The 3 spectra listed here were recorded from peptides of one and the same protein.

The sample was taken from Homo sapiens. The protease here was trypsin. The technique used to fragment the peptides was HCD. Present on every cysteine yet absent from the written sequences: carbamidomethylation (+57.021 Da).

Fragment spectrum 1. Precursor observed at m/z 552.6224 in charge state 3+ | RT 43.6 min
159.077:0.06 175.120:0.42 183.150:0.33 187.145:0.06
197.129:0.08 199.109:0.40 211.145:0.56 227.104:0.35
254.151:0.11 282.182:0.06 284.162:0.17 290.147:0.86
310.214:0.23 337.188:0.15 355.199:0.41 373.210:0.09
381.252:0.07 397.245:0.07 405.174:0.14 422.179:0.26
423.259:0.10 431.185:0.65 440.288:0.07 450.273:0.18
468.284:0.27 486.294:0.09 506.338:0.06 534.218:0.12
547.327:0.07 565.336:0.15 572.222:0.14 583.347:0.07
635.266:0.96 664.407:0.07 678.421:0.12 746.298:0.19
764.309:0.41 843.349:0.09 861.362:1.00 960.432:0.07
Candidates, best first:
1. ASLTIPLVPETEDDR	confident
Labelled peaks:
159.077:0.06[b2] 175.120:0.42[y1] 183.150:0.33[internal IP-CO] 187.145:0.06[?]
197.129:0.08[internal VP] 199.109:0.40[internal PE-CO] 211.145:0.56[internal IP] 227.104:0.35[internal PE]
254.151:0.11[b3-H2O] 282.182:0.06[?] 284.162:0.17[?] 290.147:0.86[y2]
310.214:0.23[internal PLV] 337.188:0.15[?] 355.199:0.41[b4-H2O] 373.210:0.09[b4]
381.252:0.07[?] 397.245:0.07[?] 405.174:0.14[y3] 422.179:0.26[y7-H2O²⁺]
423.259:0.10[?] 431.185:0.65[y7²⁺] 440.288:0.07[?] 450.273:0.18[?]
468.284:0.27[b5-H2O] 486.294:0.09[b5] 506.338:0.06[?] 534.218:0.12[y4]
547.327:0.07[?] 565.336:0.15[b6-H2O] 572.222:0.14[internal PETED] 583.347:0.07[b6]
635.266:0.96[y5] 664.407:0.07[?] 678.421:0.12[b7-H2O] 746.298:0.19[y6-H2O]
764.309:0.41[y6] 843.349:0.09[y7-H2O] 861.362:1.00[y7] 960.432:0.07[y8]

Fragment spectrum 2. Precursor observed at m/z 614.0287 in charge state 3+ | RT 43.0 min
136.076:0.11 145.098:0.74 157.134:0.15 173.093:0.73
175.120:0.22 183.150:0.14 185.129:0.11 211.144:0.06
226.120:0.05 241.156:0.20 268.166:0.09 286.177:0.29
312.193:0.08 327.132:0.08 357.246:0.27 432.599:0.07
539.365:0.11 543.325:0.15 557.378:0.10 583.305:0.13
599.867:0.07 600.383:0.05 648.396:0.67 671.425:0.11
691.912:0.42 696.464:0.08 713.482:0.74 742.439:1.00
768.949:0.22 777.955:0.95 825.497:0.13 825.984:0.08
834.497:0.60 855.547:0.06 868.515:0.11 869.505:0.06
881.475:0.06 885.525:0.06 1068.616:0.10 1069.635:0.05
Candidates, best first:
1. TALATSPITVGDLGIVRR	confident
Labelled peaks:
136.076:0.11[?] 145.098:0.74[a2] 157.134:0.15[internal AL-CO] 173.093:0.73[b2]
175.120:0.22[y1] 183.150:0.14[internal PI-CO] 185.129:0.11[internal AL] 211.144:0.06[internal PI]
226.120:0.05[?] 241.156:0.20[?] 268.166:0.09[b3-H2O] 286.177:0.29[b3]
312.193:0.08[internal PIT] 327.132:0.08[?] 357.246:0.27[y6²⁺] 432.599:0.07[?]
539.365:0.11[?] 543.325:0.15[y10²⁺] 557.378:0.10[?] 583.305:0.13[?]
599.867:0.07[y11²⁺] 600.383:0.05[?] 648.396:0.67[y12²⁺] 671.425:0.11[?]
691.912:0.42[y13²⁺] 696.464:0.08[?] 713.482:0.74[y6] 742.439:1.00[y14²⁺]
768.949:0.22[y15-H2O²⁺] 777.955:0.95[y15²⁺] 825.497:0.13[y16-H2O²⁺] 825.984:0.08[y16-NH3²⁺]
834.497:0.60[y16²⁺] 855.547:0.06[?] 868.515:0.11[?] 869.505:0.06[?]
881.475:0.06[?] 885.525:0.06[y8] 1068.616:0.10[y10-NH3] 1069.635:0.05[?]

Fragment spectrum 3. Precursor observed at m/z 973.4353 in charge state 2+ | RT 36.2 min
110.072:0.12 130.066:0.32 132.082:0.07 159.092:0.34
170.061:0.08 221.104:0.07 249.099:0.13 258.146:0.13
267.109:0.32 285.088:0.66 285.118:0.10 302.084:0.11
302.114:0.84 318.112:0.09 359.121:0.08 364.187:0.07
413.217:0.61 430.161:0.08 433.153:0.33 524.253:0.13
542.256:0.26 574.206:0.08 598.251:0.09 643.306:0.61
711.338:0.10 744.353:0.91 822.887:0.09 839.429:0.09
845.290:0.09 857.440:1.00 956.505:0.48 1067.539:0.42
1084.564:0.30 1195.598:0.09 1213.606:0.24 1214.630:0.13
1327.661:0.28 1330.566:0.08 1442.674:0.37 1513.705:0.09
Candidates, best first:
1. WDMADNEQVLTTEHEK	confident
Labelled peaks:
110.072:0.12[immonium H] 130.066:0.32[?] 132.082:0.07[?] 159.092:0.34[immonium W]
170.061:0.08[?] 221.104:0.07[?] 249.099:0.13[internal EH-H2O] 258.146:0.13[y2-H2O]
267.109:0.32[internal EH] 285.088:0.66[?] 285.118:0.10[?] 302.084:0.11[?]
302.114:0.84[b2] 318.112:0.09[internal DMA] 359.121:0.08[internal DNE] 364.187:0.07[?]
413.217:0.61[y3] 430.161:0.08[?] 433.153:0.33[b3] 524.253:0.13[y4-H2O]
542.256:0.26[y4] 574.206:0.08[?] 598.251:0.09[?] 643.306:0.61[y5]
711.338:0.10[?] 744.353:0.91[y6] 822.887:0.09[y14²⁺] 839.429:0.09[y7-H2O]
845.290:0.09[?] 857.440:1.00[y7] 956.505:0.48[y8] 1067.539:0.42[y9-NH3]
1084.564:0.30[y9] 1195.598:0.09[y10-H2O] 1213.606:0.24[y10] 1214.630:0.13[?]
1327.661:0.28[y11] 1330.566:0.08[?] 1442.674:0.37[y12] 1513.705:0.09[y13]

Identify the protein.
Probable splicing factor YJU2B (YJU2B, P13994).

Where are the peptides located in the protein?
WDMADNEQVLTTEHEK (122-137), ASLTIPLVPETEDDR (211-225), TALATSPITVGDLGIVRR (281-298).

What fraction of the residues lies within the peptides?
49/396 residues (12%).